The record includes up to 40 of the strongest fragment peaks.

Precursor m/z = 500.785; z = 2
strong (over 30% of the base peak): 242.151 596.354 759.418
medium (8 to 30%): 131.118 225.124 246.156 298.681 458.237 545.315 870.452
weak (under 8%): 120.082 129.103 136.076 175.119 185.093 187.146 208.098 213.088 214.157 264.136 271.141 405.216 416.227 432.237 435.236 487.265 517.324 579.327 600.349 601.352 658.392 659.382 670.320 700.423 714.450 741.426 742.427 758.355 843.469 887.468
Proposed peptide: IQYPPNIR - firm
Modifications: none
Monoisotopic mass: 999.5502 Da
Intensity explained: 66%
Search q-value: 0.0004
Observed mass: 999.555 Da
Order not fixed by the main ion series: P4-I7
Assignments:
- 136.076: imm Y
- 175.119: y1
- 214.157: a2
- 225.124: b2-NH3
- 242.151: b2
- 298.681: y5++
- 405.216: b3
- 579.327: y5-NH3
- 596.354: y5
- 759.418: y6
- 870.452: y7-NH3
- 887.468: y7

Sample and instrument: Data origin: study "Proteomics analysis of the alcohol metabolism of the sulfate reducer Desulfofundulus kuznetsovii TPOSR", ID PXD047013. Material from Desulfofundulus sp. TPOSR was analysed. Experimental condition: strain: TPOSR (DSM 110707); genome: GCF_011393055.1; material: cells; treatment: lactate (20 mM) as electron donor; time: mid-exponential phase. Peptides were produced with trypsin as the protease. Instrument: Orbitrap Exploris 480 (fragmentation by HCD).